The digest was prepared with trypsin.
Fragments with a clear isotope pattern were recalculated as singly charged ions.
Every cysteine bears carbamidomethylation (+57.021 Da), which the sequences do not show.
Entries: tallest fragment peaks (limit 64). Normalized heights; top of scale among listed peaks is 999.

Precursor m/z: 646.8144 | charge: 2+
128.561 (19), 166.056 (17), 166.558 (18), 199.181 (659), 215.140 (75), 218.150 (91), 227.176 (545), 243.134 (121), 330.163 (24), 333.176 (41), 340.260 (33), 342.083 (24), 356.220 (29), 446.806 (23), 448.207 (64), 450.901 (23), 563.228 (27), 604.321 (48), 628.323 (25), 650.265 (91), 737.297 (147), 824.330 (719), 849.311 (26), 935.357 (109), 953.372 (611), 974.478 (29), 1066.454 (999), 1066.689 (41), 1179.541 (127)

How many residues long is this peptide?
It has 12 residues.

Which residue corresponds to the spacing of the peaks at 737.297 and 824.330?
For a gap of 87.033, the match is serine (S), with residue mass 87.032.

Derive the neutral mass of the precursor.
It comes to 1291.614 Da, via (m/z − 1.00728) × 2.

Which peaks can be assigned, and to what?
  199.181 a2
  215.140 LE-CO internal
  218.150 y2
  227.176 b2
  243.134 LE internal
  333.176 y3
  340.260 b3
  356.220 LLE internal
  448.207 y4
  563.228 y5
  650.265 y6
  737.297 y7
  824.330 y8
  935.357 y9-H2O
  953.372 y9
  1066.454 y10
  1179.541 y11

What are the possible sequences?
ILLESSSDDDAK (secure, 99%)

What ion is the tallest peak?
At m/z 1066.454: y10, corresponding to the last 10 residues (LESSSDDDAK), charge 1+.

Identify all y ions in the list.
y2, y3, y4, y5, y6, y7, y8, y9, y10 and y11.

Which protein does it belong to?
Uncharacterized protein LOC113495895 (LOC113495895, A0A7E5VRC4, Trichoplusia ni), residues 1476 to 1487.